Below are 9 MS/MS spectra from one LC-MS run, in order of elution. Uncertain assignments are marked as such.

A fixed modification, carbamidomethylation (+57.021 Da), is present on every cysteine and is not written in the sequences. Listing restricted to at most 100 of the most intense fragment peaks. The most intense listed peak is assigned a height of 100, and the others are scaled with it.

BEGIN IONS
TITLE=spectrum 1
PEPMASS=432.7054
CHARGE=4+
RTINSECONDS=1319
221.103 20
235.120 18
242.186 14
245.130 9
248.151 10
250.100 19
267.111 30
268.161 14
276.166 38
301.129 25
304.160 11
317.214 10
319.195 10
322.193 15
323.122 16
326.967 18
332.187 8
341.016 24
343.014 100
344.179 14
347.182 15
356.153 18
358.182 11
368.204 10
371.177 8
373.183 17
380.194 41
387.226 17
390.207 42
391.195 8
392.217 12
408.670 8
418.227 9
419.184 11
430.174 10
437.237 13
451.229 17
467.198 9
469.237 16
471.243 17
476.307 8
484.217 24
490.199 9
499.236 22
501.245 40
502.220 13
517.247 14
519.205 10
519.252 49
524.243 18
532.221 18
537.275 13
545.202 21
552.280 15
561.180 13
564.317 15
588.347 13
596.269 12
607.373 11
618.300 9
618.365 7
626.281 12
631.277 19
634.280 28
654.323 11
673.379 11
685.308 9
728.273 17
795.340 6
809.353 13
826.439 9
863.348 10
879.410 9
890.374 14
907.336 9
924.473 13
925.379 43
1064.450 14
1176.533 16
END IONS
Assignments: b3-H2O 268.161; y2 276.166; y3-NH3 373.183; internal IEH 380.194; y3 390.207; internal HYE 430.174; internal AIEH 451.229; y4-H2O 501.245; y4-NH3 502.220; y4 519.252; y8(2+) 532.221; internal HYED 545.202; b5 552.280; b10-H2O(2+) 596.269; y5 634.280; y9 1176.533
Best match: TAIEHIHYEDENTR (90%)
Monoisotopic mass: 1726.7911 Da | Intensity explained: 29% | Cleavages seen: 6 of 13

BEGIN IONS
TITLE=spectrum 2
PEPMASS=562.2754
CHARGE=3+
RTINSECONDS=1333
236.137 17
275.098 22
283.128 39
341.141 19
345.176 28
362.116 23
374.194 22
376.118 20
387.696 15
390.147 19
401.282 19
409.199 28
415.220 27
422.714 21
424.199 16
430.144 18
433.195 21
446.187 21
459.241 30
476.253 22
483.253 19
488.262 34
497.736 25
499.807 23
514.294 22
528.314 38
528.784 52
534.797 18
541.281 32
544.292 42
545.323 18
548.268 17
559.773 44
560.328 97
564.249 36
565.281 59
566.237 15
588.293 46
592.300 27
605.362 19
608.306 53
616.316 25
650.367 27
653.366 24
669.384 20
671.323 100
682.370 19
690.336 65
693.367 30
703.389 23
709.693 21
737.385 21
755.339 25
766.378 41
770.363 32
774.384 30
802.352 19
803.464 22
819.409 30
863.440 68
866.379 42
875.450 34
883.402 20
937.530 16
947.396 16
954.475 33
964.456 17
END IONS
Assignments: b6(2+) 345.176; y8-H2O(2+) 433.195; b4 459.241; b5 588.293; y6 608.306; b6-H2O 671.323; y7 755.339; y14(2+) 774.384; y8-NH3 866.379; y8 883.402
Best match: HHLAETIQM(ox)GYGSPK (99%)
Monoisotopic mass: 1683.8039 Da | Intensity explained: 20% | Cleavages seen: 7 of 14

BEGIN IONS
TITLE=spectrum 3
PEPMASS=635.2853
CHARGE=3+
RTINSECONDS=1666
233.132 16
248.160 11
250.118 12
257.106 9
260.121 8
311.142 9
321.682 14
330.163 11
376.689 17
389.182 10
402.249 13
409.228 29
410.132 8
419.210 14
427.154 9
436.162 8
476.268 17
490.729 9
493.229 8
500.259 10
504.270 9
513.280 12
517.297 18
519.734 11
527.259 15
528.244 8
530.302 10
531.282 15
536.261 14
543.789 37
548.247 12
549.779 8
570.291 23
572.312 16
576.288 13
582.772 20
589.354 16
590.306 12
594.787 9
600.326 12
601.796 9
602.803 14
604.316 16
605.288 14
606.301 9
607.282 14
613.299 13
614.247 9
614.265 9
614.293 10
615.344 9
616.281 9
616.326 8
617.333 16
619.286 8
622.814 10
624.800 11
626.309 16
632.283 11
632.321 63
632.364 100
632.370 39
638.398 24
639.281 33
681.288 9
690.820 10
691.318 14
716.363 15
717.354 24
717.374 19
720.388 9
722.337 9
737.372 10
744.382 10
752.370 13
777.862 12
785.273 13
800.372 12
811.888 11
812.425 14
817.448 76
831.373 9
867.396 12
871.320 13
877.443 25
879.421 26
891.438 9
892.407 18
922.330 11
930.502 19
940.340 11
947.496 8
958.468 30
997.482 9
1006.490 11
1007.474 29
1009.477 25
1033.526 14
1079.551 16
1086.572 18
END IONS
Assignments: y2 248.160; y7(2+) 409.228; b9-H2O(2+) 427.154; b9(2+) 436.162; y4 476.268; y5 589.354; y6 720.388; y7 817.448; b9 871.320; b10-H2O 940.340; y9 1033.526
Best match: ASHGSDDNSSEPMIIDTK (90%)
Monoisotopic mass: 1902.8265 Da | Intensity explained: 13% | Cleavages seen: 6 of 17

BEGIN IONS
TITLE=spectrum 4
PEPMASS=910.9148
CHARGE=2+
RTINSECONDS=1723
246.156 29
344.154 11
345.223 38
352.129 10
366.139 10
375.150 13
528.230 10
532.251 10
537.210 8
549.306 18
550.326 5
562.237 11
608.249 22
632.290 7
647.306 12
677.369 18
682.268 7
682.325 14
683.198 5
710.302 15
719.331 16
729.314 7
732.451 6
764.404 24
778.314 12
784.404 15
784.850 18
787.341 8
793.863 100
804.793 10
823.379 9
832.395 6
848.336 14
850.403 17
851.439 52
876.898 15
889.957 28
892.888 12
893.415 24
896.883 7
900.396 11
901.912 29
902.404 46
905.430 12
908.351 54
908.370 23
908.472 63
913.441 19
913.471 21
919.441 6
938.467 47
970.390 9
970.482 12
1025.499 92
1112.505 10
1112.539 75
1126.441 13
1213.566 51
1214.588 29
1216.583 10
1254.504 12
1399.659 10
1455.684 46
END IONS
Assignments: y2 246.156; internal GGQT 344.154; y3 345.223; internal YMG 352.129; y5 549.306; b6 608.249; y6 677.369; y15-H2O(2+) 719.331; y7 764.404; b8-H2O 778.314; y16-H2O(2+) 784.850; y16(2+) 793.863; y8 851.439; precursor-H2O(2+) 901.912; precursor-NH3(2+) 902.404; y9 938.467; b10 970.390; y10 1025.499; y11 1112.539; b12-H2O 1126.441; y12 1213.566; b13-H2O 1254.504; y15 1455.684
Best match: AYMGGQTSSSSSQGFVAR (99%)
Monoisotopic mass: 1819.8159 Da | Intensity explained: 57% | Cleavages seen: 12 of 17

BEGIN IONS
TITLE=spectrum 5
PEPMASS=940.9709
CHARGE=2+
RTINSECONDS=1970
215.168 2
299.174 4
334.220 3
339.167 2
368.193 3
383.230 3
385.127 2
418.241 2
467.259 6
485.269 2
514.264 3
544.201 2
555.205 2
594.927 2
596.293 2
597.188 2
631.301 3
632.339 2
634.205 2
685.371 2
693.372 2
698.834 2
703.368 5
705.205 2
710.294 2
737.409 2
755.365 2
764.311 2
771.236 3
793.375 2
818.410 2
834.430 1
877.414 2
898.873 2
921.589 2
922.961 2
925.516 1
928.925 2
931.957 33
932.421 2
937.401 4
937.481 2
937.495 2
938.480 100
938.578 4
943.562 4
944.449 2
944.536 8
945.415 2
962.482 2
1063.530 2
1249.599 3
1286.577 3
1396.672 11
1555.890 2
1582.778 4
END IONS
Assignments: b3 299.174; b4-H2O 368.193; y3 418.241; b5-H2O 467.259; b5 485.269; b6 632.339; b7-H2O 685.371; y12(2+) 698.834; b7 703.368; b8 818.410; y7 834.430; precursor-H2O(2+) 931.957; y8 962.482; y9 1063.530; y11 1249.599; y12 1396.672; y14 1582.778
Best match: QAVSVFADTQSSEIKDR (99%)
Monoisotopic mass: 1879.9276 Da | Intensity explained: 31% | Cleavages seen: 8 of 16

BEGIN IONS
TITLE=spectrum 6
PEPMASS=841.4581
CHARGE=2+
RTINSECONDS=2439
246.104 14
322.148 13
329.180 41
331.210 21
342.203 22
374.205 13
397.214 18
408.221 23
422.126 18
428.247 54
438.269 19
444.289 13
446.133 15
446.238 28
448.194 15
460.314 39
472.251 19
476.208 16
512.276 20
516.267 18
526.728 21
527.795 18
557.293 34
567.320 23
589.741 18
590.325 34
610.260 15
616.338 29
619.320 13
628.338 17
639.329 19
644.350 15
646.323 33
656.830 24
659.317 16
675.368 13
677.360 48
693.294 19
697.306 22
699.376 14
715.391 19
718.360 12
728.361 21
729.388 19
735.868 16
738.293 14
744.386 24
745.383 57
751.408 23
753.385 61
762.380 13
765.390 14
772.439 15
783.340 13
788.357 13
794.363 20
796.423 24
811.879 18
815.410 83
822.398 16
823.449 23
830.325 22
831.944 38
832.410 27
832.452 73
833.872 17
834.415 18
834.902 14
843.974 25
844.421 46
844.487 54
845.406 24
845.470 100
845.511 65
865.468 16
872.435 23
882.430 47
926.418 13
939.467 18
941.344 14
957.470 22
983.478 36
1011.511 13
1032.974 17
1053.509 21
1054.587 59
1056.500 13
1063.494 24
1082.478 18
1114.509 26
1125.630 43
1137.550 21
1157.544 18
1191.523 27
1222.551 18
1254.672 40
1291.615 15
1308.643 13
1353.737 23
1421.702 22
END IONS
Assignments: b3 329.180; internal IVE 342.203; b4 428.247; y4 460.314; y9(2+) 527.795; b5 557.293; y11-NH3(2+) 619.320; b6 628.338; b12-H2O(2+) 646.323; y12(2+) 677.360; b7 765.390; precursor-H2O(2+) 832.452; y9 1054.587; y10 1125.630; y11 1254.672; b12-H2O 1291.615; y12 1353.737
Best match: TNIVEAHTQVESLLK (90%)
Monoisotopic mass: 1680.9046 Da | Intensity explained: 23% | Cleavages seen: 6 of 14

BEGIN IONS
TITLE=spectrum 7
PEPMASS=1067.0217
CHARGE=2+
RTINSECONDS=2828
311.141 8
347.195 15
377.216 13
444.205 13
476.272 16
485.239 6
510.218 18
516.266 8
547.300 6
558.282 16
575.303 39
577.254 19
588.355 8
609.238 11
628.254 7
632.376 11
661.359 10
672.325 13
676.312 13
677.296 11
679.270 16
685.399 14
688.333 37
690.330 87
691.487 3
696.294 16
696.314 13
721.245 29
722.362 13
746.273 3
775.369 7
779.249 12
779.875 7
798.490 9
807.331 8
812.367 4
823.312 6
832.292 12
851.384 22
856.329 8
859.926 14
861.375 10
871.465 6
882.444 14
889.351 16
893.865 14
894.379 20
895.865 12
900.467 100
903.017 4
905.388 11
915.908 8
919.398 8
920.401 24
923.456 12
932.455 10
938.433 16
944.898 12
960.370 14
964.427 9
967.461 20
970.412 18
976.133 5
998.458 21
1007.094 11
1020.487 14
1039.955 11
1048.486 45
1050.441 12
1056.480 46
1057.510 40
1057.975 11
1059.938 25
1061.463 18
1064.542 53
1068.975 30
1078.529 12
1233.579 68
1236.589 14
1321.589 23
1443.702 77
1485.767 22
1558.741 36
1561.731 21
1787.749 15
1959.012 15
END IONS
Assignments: b5-H2O 444.205; y4 476.272; b6 575.303; b7-H2O 672.325; b7 690.330; y13(2+) 722.362; y14(2+) 779.875; b9 900.467; y8-NH3 920.401; y17(2+) 923.456; y11 1233.579; y14 1558.741
Best match: ISSSSLDPLPQANM(ox)AEDLTK (90%)
Monoisotopic mass: 2132.0307 Da | Intensity explained: 27% | Cleavages seen: 5 of 19

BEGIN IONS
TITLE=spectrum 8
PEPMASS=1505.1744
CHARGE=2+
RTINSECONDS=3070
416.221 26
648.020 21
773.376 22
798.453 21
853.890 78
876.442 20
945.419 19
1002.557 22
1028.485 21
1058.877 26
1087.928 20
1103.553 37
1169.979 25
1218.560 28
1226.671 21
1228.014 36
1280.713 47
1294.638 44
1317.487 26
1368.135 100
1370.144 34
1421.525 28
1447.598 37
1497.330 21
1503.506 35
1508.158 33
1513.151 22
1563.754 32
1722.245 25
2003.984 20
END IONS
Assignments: y4 416.221; y7 773.376; b11 1447.598
Best match: EELYFQNYMNDPNAPGGQPATQQSGPR (60%)

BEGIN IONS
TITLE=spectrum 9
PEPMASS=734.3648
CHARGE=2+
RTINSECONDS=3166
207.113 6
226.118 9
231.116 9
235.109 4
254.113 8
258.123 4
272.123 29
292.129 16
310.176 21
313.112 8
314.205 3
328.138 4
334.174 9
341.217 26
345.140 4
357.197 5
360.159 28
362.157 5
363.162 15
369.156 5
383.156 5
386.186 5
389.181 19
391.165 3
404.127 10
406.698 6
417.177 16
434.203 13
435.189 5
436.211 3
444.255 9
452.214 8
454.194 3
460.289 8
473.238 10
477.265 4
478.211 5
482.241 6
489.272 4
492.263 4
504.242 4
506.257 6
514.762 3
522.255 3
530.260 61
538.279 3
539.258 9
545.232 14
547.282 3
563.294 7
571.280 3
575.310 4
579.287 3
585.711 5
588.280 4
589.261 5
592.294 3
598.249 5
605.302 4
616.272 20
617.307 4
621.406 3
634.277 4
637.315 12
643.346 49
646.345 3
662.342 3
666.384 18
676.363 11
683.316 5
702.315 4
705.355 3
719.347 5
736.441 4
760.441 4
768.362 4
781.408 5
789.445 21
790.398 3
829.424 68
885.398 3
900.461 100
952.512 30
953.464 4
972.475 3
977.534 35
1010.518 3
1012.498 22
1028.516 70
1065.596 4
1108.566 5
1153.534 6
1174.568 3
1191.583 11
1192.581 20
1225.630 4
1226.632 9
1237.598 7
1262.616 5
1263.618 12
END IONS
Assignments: b2 231.116; y3 341.217; b3 360.159; y9(2+) 489.272; y6 666.384; y7 781.408; y9 977.534; b9 1012.498; y10 1108.566; y11 1237.598
Best match: MVEMPVDPLDPPK (90%)
Monoisotopic mass: 1466.7149 Da | Intensity explained: 14% | Cleavages seen: 7 of 12
Probably co-isolated: DQCLYLTDLATR [z=2] - b3 404.127; y4 460.289; y5 575.310; y6 676.363; y7 789.445; y8 952.512; y9 1065.596; y10 1225.630

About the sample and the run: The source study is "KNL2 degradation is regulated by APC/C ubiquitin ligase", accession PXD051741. The biological source of the sample is Arabidopsis thaliana. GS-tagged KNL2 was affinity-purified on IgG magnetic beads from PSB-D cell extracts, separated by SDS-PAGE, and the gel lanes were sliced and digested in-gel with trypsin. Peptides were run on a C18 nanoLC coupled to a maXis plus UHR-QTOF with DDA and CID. Conditions of this sample: extract: IgG bead affinity purification, in-gel tryptic digest. Proteolysis: trypsin. The instrument in this experiment was maXis.